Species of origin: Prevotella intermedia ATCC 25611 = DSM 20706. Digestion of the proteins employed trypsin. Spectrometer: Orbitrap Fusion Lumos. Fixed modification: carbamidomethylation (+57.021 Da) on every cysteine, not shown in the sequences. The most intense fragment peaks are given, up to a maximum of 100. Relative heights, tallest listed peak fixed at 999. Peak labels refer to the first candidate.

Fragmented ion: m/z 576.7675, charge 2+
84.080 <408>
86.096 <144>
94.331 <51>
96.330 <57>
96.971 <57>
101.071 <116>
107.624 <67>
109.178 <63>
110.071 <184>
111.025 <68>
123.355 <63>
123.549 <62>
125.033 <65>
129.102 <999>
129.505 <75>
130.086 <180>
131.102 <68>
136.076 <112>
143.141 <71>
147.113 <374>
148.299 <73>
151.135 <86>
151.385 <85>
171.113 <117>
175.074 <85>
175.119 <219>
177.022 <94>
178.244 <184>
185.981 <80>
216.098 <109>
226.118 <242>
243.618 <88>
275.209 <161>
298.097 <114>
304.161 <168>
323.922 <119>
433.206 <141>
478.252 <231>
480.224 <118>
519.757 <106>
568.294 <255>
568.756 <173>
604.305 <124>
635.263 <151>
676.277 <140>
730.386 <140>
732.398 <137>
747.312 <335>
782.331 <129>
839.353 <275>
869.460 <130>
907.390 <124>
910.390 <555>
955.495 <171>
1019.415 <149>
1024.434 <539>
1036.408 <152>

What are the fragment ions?
m/z 175.119: y1
m/z 304.161: y2
m/z 433.206: y3
m/z 635.263: y5
m/z 782.331: y6
m/z 839.353: y7
m/z 910.390: y8
m/z 1024.434: y9
m/z 226.118: b2-NH3
m/z 84.080: imm K-NH3

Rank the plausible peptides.
- KNAGFSDEER (prob. 0.99)

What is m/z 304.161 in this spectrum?
Identity of m/z 304.161: y2 - the last 2 residues (ER), charge 1+.

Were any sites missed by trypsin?
Yes, 1: after K1.